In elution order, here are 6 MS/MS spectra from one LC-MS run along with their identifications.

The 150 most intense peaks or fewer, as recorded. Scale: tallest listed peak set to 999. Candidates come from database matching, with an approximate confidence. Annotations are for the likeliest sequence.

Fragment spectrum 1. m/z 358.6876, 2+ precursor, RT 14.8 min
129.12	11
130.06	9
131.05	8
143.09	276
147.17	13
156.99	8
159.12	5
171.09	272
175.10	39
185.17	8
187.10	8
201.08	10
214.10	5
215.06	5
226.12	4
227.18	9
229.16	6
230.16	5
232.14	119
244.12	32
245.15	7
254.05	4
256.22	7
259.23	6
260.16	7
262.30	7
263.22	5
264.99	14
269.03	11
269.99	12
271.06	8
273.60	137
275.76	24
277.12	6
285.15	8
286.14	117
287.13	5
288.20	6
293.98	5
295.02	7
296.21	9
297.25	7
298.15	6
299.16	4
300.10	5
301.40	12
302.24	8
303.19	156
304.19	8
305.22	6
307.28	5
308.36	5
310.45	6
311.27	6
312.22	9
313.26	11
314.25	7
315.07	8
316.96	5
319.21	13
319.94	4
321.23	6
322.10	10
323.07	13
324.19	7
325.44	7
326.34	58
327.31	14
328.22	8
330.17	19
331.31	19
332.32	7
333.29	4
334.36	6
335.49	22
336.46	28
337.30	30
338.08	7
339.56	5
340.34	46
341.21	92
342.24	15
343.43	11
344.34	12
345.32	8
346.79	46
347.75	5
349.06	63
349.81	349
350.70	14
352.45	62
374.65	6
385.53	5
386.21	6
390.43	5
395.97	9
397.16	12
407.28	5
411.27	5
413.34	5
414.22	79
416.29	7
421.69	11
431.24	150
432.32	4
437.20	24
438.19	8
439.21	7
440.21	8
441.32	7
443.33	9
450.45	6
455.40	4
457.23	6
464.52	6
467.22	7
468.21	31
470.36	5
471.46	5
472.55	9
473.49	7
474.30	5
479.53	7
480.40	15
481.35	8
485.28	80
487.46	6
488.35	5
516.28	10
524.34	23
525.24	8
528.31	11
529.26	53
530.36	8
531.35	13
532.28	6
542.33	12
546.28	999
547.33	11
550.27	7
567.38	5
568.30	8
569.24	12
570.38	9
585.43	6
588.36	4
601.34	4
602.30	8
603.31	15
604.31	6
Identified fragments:
m/z 546.28: y(5)
m/z 349.81: precursor-H2O++
m/z 143.09: a(2)
m/z 171.09: b(2)
m/z 303.19: y(3)
m/z 431.24: y(4)
m/z 273.60: y(5)++
m/z 232.14: y(2)
m/z 286.14: b(3)
m/z 485.28: b(5)
m/z 529.26: y(5)-NH3
m/z 175.10: y(1)
m/z 468.21: b(5)-NH3
m/z 524.34: b(6)-H2O
m/z 547.33: y(5) isotope
m/z 530.36: y(5)-NH3 isotope
m/z 525.24: b(6)-H2O isotope
m/z 432.32: y(4) isotope
Match: GLDQAGR
Assignment confidence: firm, 99%

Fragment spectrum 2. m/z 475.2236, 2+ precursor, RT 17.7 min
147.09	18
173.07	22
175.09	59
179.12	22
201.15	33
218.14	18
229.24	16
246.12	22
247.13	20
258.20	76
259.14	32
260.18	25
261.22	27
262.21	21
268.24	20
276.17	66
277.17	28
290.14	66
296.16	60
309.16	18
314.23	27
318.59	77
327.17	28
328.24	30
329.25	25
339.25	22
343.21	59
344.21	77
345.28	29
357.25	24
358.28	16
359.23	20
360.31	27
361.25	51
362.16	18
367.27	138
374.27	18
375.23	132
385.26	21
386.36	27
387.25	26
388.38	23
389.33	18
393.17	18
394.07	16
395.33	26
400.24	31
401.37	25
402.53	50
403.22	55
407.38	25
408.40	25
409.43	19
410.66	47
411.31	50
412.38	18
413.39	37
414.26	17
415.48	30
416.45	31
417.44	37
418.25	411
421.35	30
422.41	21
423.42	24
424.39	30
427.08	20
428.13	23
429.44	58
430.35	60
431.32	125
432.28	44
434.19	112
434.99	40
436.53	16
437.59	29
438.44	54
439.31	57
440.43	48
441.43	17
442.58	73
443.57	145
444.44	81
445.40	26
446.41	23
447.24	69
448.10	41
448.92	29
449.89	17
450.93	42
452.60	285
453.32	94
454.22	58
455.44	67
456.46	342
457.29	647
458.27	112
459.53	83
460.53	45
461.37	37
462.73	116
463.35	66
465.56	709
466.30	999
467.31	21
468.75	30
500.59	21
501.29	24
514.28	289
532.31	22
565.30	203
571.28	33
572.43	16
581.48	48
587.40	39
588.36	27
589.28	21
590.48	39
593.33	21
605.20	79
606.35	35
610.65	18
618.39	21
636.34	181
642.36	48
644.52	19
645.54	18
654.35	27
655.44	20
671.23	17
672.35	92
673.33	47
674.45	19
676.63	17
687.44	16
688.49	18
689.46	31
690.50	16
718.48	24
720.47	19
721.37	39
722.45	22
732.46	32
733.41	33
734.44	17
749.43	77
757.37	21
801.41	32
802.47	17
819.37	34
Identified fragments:
m/z 466.30: precursor-H2O++
m/z 418.25: y(4)
m/z 514.28: b(5)-H2O
m/z 565.30: y(5)
m/z 636.34: y(6)
m/z 367.27: b(4)-H2O
m/z 375.23: y(7)++
m/z 749.43: y(7)
m/z 290.14: y(2)
m/z 296.16: b(3)-H2O
m/z 175.09: y(1)
m/z 361.25: y(3)
m/z 201.15: b(2)
m/z 314.23: b(3)
m/z 532.31: b(5)
m/z 385.26: b(4)
m/z 362.16: y(3) isotope
Match: EALAM(+15.99)GADR
Assignment confidence: firm, 99%

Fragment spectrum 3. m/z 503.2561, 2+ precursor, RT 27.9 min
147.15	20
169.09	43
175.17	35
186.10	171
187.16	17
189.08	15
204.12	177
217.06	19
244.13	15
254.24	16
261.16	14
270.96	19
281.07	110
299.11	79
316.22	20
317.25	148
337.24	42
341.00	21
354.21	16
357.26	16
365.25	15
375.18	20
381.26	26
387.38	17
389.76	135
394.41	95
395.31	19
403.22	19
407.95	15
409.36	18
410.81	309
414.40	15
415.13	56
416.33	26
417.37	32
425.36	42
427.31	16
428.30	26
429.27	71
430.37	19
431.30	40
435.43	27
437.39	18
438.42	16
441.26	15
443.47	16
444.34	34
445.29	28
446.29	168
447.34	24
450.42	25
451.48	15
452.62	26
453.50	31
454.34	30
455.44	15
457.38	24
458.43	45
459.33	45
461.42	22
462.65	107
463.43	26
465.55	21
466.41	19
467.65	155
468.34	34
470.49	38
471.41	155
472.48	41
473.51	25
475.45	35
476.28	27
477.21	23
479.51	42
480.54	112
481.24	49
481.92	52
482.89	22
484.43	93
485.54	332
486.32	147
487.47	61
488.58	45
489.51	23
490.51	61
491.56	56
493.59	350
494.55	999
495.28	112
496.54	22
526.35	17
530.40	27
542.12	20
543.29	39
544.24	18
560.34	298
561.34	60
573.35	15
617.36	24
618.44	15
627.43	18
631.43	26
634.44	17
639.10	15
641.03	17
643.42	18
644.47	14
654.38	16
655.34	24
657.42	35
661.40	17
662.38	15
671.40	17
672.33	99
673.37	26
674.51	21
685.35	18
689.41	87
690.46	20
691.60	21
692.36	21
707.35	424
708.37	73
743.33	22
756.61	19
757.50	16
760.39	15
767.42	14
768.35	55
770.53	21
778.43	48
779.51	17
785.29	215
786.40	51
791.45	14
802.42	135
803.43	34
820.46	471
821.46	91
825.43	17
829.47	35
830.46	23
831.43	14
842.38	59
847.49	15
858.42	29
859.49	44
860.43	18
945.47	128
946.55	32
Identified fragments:
m/z 494.55: precursor-H2O++
m/z 820.46: y(7)
m/z 707.35: y(6)
m/z 410.81: y(7)++
m/z 560.34: y(5)
m/z 785.29: b(7)-NH3
m/z 204.12: y(2)
m/z 186.10: b(2)
m/z 446.29: y(4)
m/z 317.25: y(3)
m/z 802.42: b(7)
m/z 281.07: b(3)-H2O or y(5)++
m/z 672.33: b(6)-NH3
m/z 821.46: y(7) isotope
m/z 689.41: b(6)
m/z 708.37: y(6) isotope
m/z 561.34: y(5) isotope
m/z 842.38: b(8)-NH3
m/z 786.40: b(7)-NH3 isotope
m/z 859.49: b(8)
m/z 169.09: b(2)-NH3
m/z 673.37: b(6)-NH3 isotope
m/z 447.34: y(4) isotope
m/z 690.46: b(6) isotope
m/z 860.43: b(8) isotope
Match: ANLM(+15.99)NELGK
Assignment confidence: firm, 99%

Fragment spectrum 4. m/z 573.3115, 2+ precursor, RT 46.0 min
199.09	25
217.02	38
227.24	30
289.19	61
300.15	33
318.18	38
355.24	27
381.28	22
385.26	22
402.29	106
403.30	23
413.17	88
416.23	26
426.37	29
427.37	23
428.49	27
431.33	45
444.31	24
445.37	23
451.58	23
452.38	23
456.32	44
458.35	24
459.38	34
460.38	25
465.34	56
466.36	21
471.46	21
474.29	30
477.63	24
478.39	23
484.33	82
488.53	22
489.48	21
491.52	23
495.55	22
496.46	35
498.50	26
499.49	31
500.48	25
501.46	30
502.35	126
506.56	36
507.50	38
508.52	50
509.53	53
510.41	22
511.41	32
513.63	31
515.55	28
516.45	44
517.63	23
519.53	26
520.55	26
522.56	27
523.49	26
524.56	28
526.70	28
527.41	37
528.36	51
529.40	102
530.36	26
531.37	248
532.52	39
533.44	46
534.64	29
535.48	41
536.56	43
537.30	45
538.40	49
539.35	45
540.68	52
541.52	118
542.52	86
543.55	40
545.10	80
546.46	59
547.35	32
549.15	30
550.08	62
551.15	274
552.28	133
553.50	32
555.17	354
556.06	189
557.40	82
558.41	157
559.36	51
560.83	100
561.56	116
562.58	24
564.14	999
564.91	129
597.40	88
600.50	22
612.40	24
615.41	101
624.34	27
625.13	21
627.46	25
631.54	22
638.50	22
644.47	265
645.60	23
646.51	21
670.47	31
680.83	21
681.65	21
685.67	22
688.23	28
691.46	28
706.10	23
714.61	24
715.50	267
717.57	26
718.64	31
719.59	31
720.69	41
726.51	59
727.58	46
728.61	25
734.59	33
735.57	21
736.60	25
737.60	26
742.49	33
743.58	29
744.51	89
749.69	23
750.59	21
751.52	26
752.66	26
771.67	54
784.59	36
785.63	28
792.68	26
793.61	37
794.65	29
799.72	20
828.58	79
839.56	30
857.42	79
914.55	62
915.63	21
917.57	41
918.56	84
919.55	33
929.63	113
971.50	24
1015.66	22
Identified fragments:
m/z 564.14: precursor-H2O++
m/z 715.50: y(6)
m/z 644.47: y(5)
m/z 531.37: y(4)
m/z 502.35: b(5)
m/z 929.63: y(8)
m/z 402.29: y(3)
m/z 615.41: b(6)
m/z 744.51: b(7)
m/z 597.40: b(6)-H2O
m/z 413.17: b(4)-H2O
m/z 484.33: b(5)-H2O
m/z 828.58: y(7)
m/z 289.19: y(2)
m/z 431.33: b(4)
m/z 532.52: y(4) isotope
m/z 318.18: b(3)
m/z 300.15: b(3)-H2O
m/z 839.56: b(8)-H2O
m/z 971.50: b(9)
m/z 645.60: y(5) isotope
Match: SETLALEINR
Assignment confidence: firm, 99%

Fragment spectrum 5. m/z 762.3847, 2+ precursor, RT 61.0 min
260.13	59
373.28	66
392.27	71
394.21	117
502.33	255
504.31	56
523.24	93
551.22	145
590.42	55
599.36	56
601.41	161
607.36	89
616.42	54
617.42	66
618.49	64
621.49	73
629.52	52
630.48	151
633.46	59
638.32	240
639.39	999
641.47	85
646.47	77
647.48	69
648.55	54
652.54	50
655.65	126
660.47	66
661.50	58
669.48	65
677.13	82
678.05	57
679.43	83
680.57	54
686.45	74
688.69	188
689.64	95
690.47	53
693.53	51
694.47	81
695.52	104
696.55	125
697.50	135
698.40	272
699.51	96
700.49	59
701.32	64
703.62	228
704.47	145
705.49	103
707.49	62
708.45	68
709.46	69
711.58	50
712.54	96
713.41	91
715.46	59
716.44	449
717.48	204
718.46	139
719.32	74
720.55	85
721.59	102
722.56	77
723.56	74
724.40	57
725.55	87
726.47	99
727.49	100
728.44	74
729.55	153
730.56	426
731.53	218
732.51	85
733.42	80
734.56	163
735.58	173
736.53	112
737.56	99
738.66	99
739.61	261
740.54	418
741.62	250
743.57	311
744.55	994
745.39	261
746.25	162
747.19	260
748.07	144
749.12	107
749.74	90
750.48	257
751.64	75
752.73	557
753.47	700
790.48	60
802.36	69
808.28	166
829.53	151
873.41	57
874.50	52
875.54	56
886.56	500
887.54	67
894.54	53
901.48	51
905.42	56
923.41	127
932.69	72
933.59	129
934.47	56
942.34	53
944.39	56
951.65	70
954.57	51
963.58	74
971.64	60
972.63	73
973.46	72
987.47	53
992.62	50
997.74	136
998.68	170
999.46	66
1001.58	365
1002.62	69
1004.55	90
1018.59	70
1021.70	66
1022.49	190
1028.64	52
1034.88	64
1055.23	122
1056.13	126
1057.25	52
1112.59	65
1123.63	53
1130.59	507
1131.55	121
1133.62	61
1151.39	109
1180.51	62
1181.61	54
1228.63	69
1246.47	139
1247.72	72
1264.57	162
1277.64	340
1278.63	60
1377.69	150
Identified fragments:
m/z 639.39: y(11)++
m/z 753.47: precursor-H2O++
m/z 1130.59: y(10)
m/z 886.56: y(8)
m/z 716.44: y(6)
m/z 1001.58: y(9)
m/z 1277.64: y(11)
m/z 698.40: y(6)-H2O
m/z 502.33: y(4)
m/z 638.32: b(5)
m/z 717.48: y(6) isotope
m/z 1022.49: b(9)
m/z 1264.57: b(11)
m/z 601.41: y(5)
m/z 829.53: y(7)
m/z 1377.69: b(12)
m/z 923.41: b(8)
m/z 1131.55: y(10) isotope
m/z 394.21: b(3)
m/z 699.51: y(6)-H2O isotope
m/z 523.24: b(4)
m/z 1004.55: b(9)-H2O
m/z 1002.62: y(9) isotope
m/z 887.54: y(8) isotope
m/z 373.28: y(3)
m/z 1112.59: y(10)-H2O
m/z 1278.63: y(11) isotope
m/z 260.13: y(2)
m/z 905.42: b(8)-H2O
Match: FVM(+15.99)EDGLDVEIIK
Assignment confidence: firm, 99%

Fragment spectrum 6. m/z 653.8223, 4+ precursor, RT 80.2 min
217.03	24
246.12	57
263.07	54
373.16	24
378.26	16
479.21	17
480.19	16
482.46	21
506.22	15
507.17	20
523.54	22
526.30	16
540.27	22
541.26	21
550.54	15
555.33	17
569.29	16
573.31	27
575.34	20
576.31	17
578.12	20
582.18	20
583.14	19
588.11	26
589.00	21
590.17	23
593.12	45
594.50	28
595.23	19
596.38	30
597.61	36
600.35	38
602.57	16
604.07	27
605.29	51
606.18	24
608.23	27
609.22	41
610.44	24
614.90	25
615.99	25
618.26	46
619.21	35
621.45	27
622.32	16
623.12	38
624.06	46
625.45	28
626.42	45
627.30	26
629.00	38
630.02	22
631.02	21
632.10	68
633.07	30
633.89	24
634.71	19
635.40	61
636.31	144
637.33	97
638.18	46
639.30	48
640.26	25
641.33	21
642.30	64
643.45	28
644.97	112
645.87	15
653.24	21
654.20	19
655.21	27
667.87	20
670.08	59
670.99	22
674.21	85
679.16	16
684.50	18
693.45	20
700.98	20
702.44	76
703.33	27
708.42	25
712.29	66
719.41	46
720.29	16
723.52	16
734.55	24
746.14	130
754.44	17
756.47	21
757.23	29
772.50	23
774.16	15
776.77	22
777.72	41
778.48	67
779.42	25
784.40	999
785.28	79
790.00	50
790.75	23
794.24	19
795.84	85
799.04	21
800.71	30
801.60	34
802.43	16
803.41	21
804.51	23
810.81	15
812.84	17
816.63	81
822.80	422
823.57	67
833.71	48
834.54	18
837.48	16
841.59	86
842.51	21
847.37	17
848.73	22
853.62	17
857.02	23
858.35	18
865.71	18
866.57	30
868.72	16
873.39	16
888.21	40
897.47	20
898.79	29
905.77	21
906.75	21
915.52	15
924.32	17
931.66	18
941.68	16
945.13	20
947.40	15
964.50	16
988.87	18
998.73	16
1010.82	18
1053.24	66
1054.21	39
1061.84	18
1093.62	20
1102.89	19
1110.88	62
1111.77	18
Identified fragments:
m/z 822.80: b(21)+++ or y(21)+++
m/z 746.14: y(19)+++
m/z 841.59: y(14)++
m/z 674.21: y(17)+++
m/z 263.07: b(2)
m/z 618.26: y(5)
m/z 803.41: b(7)
Match: FDDTNPLKEDVEYVESIKEDVK
Assignment confidence: firm, 99%

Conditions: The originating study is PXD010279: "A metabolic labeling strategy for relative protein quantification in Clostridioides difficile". The analysed material came from Clostridioides difficile 630. The sample: strain: 630Δerm; material: cells; extract: cytosolic protein fraction; medium: brain heart infusion (BHI) complex medium; time: early stationary phase; internal standard: 15N-labelled cells grown on 15N-CDCM. The peptides result from digestion with trypsin. MS2 spectra: CID, acquired on LTQ Orbitrap Velos. MS2 resolution: low (0.5 m/z tolerance).